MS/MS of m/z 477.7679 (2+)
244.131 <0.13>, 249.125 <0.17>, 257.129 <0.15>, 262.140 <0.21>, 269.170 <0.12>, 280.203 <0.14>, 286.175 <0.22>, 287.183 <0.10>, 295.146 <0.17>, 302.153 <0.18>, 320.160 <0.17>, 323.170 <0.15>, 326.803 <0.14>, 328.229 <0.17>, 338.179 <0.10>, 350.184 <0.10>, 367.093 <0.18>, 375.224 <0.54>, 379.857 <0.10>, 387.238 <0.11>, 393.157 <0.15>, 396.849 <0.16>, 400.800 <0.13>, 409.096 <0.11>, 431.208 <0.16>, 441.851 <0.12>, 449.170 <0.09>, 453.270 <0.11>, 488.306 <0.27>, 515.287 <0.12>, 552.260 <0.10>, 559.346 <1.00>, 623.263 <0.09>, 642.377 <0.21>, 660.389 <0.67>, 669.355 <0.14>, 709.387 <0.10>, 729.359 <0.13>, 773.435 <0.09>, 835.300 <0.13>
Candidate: FFTALLDK, probability 99%
PTMs: none | Elemental formula: C47H71N9O12 | Calculated mass: 953.5222 Da | Matched intensity: 51% | Residues the ladder does not order: D7-K8
Peak annotations: 262.14: y2, 375.22: y3, 488.31: y4, 559.35: y5, 660.39: y6, 295.15: b2, 244.13: y2-H2O, 642.38: y6-H2O, 249.13: int(FT), 286.18: int(TAL), 320.16: int(FTA)

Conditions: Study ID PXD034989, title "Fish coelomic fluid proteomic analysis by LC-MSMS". enzyme=trypsin. Source instrument: timsTOF Pro.